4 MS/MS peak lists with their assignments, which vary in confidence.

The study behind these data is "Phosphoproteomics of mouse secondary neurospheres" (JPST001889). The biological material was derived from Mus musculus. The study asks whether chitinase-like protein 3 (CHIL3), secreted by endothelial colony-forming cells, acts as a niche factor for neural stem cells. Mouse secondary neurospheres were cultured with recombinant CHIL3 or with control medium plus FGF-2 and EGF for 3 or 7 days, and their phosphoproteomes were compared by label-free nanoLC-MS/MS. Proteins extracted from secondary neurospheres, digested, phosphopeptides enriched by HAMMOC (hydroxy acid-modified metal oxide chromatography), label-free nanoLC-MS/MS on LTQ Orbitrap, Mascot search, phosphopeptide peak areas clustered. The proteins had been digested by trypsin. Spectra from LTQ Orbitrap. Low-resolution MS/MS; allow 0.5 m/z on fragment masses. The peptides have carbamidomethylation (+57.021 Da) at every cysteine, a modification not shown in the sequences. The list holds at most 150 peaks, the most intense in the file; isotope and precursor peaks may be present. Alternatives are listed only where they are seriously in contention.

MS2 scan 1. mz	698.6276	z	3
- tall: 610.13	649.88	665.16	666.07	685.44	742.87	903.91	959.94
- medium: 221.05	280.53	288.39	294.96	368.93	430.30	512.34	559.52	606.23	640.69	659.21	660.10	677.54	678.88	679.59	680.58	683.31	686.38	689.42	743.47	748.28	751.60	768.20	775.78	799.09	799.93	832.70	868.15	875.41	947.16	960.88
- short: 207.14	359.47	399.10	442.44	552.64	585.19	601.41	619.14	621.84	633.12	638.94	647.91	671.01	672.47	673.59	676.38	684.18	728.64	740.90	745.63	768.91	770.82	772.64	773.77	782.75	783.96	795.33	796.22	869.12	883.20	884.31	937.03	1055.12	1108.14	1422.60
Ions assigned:
ion	m/z
y2 +IR	288.39
y3 +A	359.47
y4 +A	430.30
y5 +E	559.52
y6 +L	672.47
y10^2	606.23
y11^2 +S	649.88
y12^2 +A	685.44
y13^2 +D	742.87
b5	610.13
b7 +DA	796.22
b8 +S	883.20
b11^2 +EDS(+79.97)	647.91
b12 +Q	1422.60
b14^2 +LE	832.70
b16^2 +AA	903.91
y12-H2O^2	676.38
b5-H3PO4	512.34
b11-H2O^2	638.94
b14-H3PO4^2	783.96
b13^2 or a7	768.20
parent-H3PO4^3	666.07
Matches:
1) SES(+79.97)LIDASEDS(+79.97)QLEAAIR [60%]
2) S(+79.97)ESLIDASEDS(+79.97)QLEAAIR [30%]
3) SES(+79.97)LIDAS(+79.97)EDSQLEAAIR [5%]
Positional isomers that this scan does not fully resolve.
Organism: Mus musculus

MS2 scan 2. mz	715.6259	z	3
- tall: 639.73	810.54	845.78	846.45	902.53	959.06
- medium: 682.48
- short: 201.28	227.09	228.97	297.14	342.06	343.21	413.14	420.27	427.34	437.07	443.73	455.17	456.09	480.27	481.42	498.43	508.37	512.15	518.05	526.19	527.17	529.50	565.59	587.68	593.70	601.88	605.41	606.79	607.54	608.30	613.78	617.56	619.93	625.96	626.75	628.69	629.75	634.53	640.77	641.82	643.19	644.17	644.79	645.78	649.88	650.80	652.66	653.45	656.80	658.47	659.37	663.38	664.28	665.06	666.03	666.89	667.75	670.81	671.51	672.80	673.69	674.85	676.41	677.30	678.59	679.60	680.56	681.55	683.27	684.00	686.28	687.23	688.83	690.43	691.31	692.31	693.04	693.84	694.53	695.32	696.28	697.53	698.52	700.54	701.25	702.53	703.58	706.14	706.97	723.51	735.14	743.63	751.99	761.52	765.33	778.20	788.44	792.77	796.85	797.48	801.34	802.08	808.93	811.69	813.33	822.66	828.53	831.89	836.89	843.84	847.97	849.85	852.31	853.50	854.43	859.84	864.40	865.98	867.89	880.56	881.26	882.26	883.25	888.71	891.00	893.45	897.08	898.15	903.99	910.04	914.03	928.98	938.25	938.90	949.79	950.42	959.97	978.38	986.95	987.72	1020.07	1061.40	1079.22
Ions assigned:
ion	m/z
y14^2	810.54
y15^2 +A	845.78
y16^2 +L	902.53
y17^2 +I	959.06
y17^3	639.73
b2 +DI	228.97
b3 +I	342.06
b4 +L	455.17
b5 +A	526.19
y15-H3PO4^2	796.85
y16-H3PO4^2	853.50
y17-H3PO4^2	910.04
b13-H3PO4^2	676.41
y13^2 or y14-H3PO4^2	761.52
b4 M+1	456.09
b5 M+1	527.17
Matches:
1) DIILAPESCEGS(+79.97)PSSAHS(+79.97)K [20%]
2) DIILAPES(+79.97)CEGSPSSAHS(+79.97)K [15%]
3) DIILAPESCEGS(+79.97)PSS(+79.97)AHSK [15%]
4) DIILAPES(+79.97)CEGS(+79.97)PSSAHSK [15%]
Positional isomers that this scan does not fully resolve.

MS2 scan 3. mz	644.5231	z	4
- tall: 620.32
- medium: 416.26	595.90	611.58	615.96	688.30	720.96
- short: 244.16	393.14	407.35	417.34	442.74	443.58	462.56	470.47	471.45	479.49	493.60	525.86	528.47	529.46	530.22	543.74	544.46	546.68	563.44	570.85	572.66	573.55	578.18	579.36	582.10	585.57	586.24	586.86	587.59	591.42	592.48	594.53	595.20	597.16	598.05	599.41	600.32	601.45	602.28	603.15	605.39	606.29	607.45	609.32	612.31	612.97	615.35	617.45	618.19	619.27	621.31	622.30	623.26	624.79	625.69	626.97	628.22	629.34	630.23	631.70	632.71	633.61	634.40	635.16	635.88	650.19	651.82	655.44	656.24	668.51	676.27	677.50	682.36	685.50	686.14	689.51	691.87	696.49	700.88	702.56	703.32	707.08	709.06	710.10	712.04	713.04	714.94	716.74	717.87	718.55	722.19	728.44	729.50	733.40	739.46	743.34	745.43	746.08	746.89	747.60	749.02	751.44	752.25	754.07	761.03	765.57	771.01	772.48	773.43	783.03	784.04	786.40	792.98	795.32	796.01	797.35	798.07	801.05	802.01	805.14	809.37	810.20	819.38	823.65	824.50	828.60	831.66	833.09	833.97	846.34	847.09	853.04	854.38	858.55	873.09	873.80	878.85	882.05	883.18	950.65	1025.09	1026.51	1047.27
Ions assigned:
ion	m/z
y15^2	846.34
y16^2 +A	882.05
y19^3 +PYH	720.96
b4	416.26
b6 +PY	676.27
b7^2 +H	407.35
b8^2 +A	442.74
y11-H3PO4^2	619.27
y15-H3PO4^2	797.35
y16-H3PO4^2	833.09
b14-H3PO4^2	712.04
y18^3 or y19-H3PO4^3	688.30
parent-H3PO4^4	620.32
b4 M+1	417.34
Matches:
1) GRSDPYHATTGPLS(+79.97)PSKDCGS(+79.97)PK [90%]
2) GRSDPYHATTGPLSPS(+79.97)KDCGS(+79.97)PK [5%]
Positional isomers that this scan does not fully resolve.
Organism: Mus musculus

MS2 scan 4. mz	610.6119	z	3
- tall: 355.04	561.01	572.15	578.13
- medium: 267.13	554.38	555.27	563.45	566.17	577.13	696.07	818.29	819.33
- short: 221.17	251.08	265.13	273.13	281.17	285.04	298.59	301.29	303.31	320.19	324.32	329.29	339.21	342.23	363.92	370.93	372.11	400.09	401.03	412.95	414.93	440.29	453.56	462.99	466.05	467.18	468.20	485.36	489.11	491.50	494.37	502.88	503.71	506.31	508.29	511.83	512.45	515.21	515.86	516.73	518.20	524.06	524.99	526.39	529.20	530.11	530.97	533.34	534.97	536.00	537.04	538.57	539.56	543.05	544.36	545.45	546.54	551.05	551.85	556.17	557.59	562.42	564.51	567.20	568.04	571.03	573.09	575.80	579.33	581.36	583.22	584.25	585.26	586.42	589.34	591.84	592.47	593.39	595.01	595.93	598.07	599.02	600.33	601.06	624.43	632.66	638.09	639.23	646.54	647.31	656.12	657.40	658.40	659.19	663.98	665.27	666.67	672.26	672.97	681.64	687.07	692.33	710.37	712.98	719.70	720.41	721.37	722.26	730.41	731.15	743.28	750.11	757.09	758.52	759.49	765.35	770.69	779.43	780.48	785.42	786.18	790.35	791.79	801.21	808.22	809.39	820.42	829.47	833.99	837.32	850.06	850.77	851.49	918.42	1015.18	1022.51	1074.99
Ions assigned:
ion	m/z
y5^2	281.17
y6 +P	657.40
y9^2 +PTS(+79.97)	511.83
y10^2 +S	555.27
y13^2 +PSP	696.07
y14^2 +S(+79.97)	779.43
b6	624.43
b7 +P	721.37
b8 +S	808.22
y14-H3PO4^2	730.41
b4-H3PO4	342.23
b11-H3PO4^2	538.57
parent-H3PO4^3	578.13
y6 M+1	658.40
b7 M+1	722.26
b8 M+1	809.39
Matches:
1) SGKS(+79.97)PSPSPTS(+79.97)PGSLRK [90%]
2) SGKS(+79.97)PSPSPT(+79.97)SPGSLRK [5%]
Positional isomers that this scan does not fully resolve.
Organism: Mus musculus